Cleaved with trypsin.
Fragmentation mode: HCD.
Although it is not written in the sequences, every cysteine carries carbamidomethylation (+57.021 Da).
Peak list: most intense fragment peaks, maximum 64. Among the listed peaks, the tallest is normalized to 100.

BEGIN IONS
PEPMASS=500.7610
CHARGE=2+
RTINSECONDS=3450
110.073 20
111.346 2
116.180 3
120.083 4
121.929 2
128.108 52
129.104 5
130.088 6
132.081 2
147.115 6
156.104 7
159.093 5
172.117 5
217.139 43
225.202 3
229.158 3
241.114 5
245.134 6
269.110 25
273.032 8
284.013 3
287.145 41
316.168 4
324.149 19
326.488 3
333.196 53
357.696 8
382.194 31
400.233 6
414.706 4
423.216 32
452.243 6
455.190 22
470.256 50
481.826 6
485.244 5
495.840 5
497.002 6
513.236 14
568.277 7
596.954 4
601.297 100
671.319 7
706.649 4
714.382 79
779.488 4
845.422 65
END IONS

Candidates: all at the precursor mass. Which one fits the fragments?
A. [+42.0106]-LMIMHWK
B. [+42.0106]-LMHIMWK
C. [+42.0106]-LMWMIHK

Choose A, [+42.0106]-LMIMHWK.

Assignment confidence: 99%
Identified fragments: {"147.12": "y1+", "333.20": "y2+", "470.26": "y3+", "601.30": "y4+", "714.38": "y5+", "357.70": "y5++", "845.42": "y6+", "423.22": "y6++", "156.10": "b1+", "287.15": "b2+", "400.23": "b3+", "129.10": "y1-H2O+", "130.09": "y1-NH3+", "316.17": "y2-NH3+", "452.24": "y3-H2O+", "414.71": "y6-NH3++", "128.11": "a1+", "217.14": "MI-CO internal", "241.11": "MH-CO internal", "245.13": "MI internal", "269.11": "MH internal", "324.15": "HW internal", "382.19": "IMH internal", "455.19": "MHW internal", "513.24": "MIMH internal", "568.28": "IMHW internal", "110.07": "immonium H", "159.09": "immonium W"}